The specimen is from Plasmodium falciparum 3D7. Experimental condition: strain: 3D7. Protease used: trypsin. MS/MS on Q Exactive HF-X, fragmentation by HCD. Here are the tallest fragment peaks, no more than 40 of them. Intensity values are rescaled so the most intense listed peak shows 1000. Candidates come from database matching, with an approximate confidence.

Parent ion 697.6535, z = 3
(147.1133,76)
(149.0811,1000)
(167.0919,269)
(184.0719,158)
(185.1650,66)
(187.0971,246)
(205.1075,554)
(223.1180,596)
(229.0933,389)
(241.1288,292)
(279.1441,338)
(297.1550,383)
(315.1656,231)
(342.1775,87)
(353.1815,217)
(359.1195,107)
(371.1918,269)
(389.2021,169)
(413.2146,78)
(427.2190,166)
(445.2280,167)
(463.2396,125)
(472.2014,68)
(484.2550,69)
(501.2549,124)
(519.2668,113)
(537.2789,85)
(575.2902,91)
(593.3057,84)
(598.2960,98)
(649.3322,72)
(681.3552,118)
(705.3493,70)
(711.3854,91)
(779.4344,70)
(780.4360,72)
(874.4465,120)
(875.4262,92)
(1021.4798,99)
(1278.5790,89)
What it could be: {"NNIGADDIEQM(+15.99)YLNAHEK": 0.99}
Formula: C87H135N25O33S
Theoretical neutral mass: 2089.9375 Da
From protein: 60S ribosomal protein L5, putative (PF3D7_1424100, Q8ILL3)
Species: Plasmodium falciparum
Residues the ladder does not order: G4-I8, E9-Q10, H16-E17
Annotation: 229.09 (b2+), 874.45 (y7+), 1021.48 (y8+), 598.30 (y5+), 711.39 (y6+), 1278.58 (y10+), 342.18 (b3+), 413.21 (y3+), 147.11 (y1+), 484.26 (y4+)